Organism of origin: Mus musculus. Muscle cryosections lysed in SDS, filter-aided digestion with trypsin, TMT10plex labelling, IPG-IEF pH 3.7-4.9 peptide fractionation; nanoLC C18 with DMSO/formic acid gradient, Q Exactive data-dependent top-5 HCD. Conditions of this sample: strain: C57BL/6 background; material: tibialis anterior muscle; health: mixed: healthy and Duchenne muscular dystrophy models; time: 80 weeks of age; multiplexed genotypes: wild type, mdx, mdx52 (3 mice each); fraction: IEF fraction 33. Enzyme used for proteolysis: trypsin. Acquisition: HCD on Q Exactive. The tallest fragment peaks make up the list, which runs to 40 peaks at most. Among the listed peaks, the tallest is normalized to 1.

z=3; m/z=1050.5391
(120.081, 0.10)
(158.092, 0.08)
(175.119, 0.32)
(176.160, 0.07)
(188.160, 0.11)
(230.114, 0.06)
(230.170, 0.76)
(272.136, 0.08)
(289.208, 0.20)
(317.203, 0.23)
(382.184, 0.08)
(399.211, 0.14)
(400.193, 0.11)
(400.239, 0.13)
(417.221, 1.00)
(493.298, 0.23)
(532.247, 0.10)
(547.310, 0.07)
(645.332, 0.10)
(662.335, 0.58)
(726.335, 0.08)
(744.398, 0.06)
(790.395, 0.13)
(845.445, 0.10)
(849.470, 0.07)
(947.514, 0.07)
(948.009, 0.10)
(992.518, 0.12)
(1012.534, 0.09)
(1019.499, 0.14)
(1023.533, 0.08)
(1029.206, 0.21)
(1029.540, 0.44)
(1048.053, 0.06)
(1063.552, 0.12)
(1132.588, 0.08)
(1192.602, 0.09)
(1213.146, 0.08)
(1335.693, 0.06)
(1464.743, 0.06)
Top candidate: (+229.16)-SM(+15.99)FDQTQIQEFK(+229.16)EAFTVIDQNR
Confidence: 99%
PTMs: a TMT 6/10/11-plex tag on the N-terminus, oxidation on M2 and a TMT 6/10/11-plex tag on K12; Calculated mass: 3148.5905 Da; Precursor error: +1.6 ppm; Share of listed intensity explained: 83%; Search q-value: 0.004; Protein's organism: Mus musculus; Neutral mass: 3148.595 Da; Termini: one end was not made by the enzyme
Ion assignments:
* 175.119 = y1
* 417.221 = y3
* 532.247 = y4
* 645.332 = y5
* 744.398 = y6
* 845.445 = y7
* 992.518 = y8
* 1063.552 = y9
* 1192.602 = y10
* 317.203 = b1
* 726.335 = b4
* 158.092 = y1-NH3
* 272.136 = y2-NH3
* 399.211 = y3-H2O
* 400.193 = y3-NH3
* 400.239 = b2-CH4SO
* 547.310 = b3-CH4SO
* 662.335 = b4-CH4SO
* 790.395 = b5-CH4SO
* 1019.499 = b7-CH4SO
* 1132.588 = b8-CH4SO
* 289.208 = a1
* 1029.206 = precursor-CH4SO^3+
* 230.114 = internal-QT
* 120.081 = imm. F
* 230.170 = tag ion
* 1029.540 = precursor-CH4SO^3+ M+1